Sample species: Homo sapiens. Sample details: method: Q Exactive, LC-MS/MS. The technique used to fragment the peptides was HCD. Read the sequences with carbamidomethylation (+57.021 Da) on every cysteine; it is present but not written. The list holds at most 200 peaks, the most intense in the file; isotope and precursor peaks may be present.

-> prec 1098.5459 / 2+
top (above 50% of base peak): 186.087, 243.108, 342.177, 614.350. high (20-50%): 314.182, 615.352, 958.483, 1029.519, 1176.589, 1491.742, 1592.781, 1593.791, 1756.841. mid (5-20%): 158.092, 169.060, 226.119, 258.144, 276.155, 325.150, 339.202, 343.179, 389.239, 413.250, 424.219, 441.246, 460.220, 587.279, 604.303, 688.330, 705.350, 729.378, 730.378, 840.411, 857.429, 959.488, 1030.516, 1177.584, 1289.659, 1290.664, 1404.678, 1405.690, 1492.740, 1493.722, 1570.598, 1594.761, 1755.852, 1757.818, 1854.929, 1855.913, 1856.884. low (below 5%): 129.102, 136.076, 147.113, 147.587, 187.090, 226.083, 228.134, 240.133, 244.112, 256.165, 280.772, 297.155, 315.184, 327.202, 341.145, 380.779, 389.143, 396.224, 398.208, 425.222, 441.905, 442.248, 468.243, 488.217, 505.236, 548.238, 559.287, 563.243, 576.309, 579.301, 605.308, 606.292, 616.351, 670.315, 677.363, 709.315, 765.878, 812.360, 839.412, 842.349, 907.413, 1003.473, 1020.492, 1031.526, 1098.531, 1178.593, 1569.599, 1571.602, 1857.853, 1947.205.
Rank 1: NAGVVYTSDLFATQDPQIEK
Probability: 99%
Not ruled out: none close
Molecular formula: C97H150N24O34
Theoretical neutral mass: 2195.0746 Da
Mass error: +1.2 ppm
Matched intensity: 88%
Taxon: Homo sapiens
Neutral mass: 2195.077 Da
What each peak is: y1 +K 147.11, y2 +E 276.16, y3 +I 389.24, y5 +PQ 614.35, y6 +D 729.38, y7 +Q 857.43, y8 +T 958.48, y9 +A 1029.52, y10 +F 1176.59, y11 +L 1289.66, y12 +D 1404.68, y13 +S 1491.74, y14 +T 1592.78, y15 +Y 1755.85, y16 +V 1854.93, b2 +NA 186.09, b3 +G 243.11, b4 +V 342.18, b5 +V 441.25, b6 +Y 604.30, b7 +T 705.35, b9 +SD 907.41, b10 +L 1020.49, y1-H2O 129.10, y2-H2O 258.14, y7-H2O 839.41, y7-NH3 840.41, b2-NH3 169.06, b3-NH3 226.08, b4-NH3 325.15, b5-NH3 424.22, b6-NH3 587.28, b7-NH3 688.33, b10-NH3 1003.47, a2 158.09, a4 314.18, a5 413.25, a6 576.31, a7 677.36, internal PQ 226.12, internal AGV 228.13, internal GVV 256.17, internal AGVV 327.20, internal PQI 339.20, internal QDP 341.15, internal PQIE 468.24, Y immonium 136.08, b2 isotope 187.09, b3 isotope 244.11, a4 isotope 315.18, b4 isotope 343.18, b5-NH3 isotope 425.22, b5 isotope 442.25, b6 isotope 605.31, y5 isotope 615.35, y5 2nd isotope 616.35, y6 isotope 730.38, y8 isotope 959.49, y9 isotope 1030.52, y9 2nd isotope 1031.53, y10 isotope 1177.58, y10 2nd isotope 1178.59, y11 isotope 1290.66, y12 isotope 1405.69, y13 isotope 1492.74, y14 isotope 1593.79, y15 isotope 1756.84